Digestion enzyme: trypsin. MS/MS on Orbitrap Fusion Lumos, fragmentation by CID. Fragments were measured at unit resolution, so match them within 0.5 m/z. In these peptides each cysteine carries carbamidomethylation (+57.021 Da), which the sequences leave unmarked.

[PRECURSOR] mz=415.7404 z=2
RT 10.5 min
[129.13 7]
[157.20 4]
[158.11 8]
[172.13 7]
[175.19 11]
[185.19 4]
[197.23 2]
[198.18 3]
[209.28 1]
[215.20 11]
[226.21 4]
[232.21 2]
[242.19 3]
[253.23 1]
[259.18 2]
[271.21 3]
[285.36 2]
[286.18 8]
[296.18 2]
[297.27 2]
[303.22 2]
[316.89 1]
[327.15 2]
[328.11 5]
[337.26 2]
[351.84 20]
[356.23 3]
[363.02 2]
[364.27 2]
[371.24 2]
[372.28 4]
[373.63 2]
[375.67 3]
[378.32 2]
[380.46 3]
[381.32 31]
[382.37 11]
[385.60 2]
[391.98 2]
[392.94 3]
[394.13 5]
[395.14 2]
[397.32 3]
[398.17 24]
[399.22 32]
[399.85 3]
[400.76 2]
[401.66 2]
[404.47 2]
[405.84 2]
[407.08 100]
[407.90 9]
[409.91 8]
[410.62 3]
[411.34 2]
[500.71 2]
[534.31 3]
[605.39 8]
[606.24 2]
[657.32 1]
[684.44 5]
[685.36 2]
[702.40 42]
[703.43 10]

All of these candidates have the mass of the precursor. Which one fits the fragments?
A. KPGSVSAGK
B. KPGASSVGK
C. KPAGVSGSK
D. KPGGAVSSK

Chosen: C (KPAGVSGSK). Count the b and y ions that match: 7 for A, 6 for B, 9 for C and 7 for D.

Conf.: 0.95
Labelled peaks: 534.31 [y_6] | 605.39 [y_7] | 702.40 [y_8] | 351.84 [y_8^2] | 226.21 [b_2] | 129.13 [y_1-H2O] | 198.18 [a_2] | 407.08 [parent-H2O^2] | 606.24 [y_7+i] | 703.43 [y_8+i]